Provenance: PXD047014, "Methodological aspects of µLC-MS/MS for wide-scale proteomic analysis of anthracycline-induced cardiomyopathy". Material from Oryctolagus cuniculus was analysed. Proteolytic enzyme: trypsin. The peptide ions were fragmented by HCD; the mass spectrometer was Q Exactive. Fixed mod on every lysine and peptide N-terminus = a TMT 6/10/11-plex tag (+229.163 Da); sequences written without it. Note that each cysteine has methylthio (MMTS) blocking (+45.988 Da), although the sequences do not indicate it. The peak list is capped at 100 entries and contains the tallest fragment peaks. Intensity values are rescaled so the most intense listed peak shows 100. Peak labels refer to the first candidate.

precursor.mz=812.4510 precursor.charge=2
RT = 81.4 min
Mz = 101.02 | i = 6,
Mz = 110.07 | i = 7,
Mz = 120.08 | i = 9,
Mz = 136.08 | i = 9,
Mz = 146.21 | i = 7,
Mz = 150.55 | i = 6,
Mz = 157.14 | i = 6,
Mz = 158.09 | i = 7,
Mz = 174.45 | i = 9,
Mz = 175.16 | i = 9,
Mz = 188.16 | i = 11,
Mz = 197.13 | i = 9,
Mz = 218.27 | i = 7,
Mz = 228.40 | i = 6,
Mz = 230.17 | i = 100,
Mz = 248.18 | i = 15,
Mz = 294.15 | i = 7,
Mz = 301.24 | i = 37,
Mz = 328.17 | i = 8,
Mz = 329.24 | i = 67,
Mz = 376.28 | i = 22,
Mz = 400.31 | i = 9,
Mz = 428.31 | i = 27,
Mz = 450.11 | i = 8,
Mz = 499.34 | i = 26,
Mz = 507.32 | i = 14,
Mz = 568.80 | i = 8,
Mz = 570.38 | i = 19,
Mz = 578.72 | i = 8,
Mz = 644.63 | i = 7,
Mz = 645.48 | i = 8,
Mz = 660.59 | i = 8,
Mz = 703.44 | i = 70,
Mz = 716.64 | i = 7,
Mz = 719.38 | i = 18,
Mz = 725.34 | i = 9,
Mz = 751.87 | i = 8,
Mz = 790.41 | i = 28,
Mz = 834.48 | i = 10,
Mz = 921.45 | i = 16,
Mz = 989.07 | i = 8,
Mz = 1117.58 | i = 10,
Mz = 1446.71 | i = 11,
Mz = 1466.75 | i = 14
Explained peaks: 376.28 y1 +K, 507.32 y2 +M, 703.44 y4 +PV, 834.48 y5 +M, 329.24 b1 +V, 428.31 b2 +V, 499.34 b3 +A, 570.38 b4 +A, 719.38 b5 +C, 790.41 b6 +A, 921.45 b7 +M, 1117.58 b9 +PV, 301.24 a1, 400.31 a2, 197.13 internal PV, 328.17 internal MPV, 230.17 intact tag
Assignment: VVAACAMPVMK
Conf.: near certain
Calculated mass: 1622.8786 Da | Explained intensity: 69% | Cleavages seen: 9 of 10 | Protein's organism: Oryctolagus cuniculus | Stretches of unproven order: P8-V9